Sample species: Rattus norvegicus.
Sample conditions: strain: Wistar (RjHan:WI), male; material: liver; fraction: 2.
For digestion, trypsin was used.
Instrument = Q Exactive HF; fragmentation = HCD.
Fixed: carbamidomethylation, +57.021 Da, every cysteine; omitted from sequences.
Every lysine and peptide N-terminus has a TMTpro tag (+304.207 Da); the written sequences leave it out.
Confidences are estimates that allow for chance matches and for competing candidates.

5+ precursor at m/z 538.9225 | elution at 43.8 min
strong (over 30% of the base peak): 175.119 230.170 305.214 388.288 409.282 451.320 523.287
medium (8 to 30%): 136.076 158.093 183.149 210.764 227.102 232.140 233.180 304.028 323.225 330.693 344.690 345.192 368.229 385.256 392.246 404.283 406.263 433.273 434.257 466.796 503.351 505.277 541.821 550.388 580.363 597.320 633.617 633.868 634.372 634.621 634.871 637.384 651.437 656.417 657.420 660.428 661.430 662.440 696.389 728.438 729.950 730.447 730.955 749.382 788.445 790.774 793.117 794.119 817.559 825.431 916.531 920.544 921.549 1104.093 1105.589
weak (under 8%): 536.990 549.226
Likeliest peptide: TKEDEKDDKPIR (high)
Modifications: only the fixed ones | Chemical formula: C93[13C]28H204N22[15N]8O36 | Theoretical neutral mass: 2689.5757 Da | Intensity explained: 28% | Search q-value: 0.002 | Protein's organism: Rattus norvegicus | Order taken from the database: K2-D4, E5-D7, P10-I11
Peak identities: y1 at 175.119 | y3 at 385.256 | y4 at 817.559 | y4^2 at 409.282 | y5^2 at 466.796 | y8^3 at 536.990 | b1 at 406.263 | b4^2 at 541.821 | y1-NH3 at 158.093 | y3-NH3 at 368.229 | intact tag at 305.214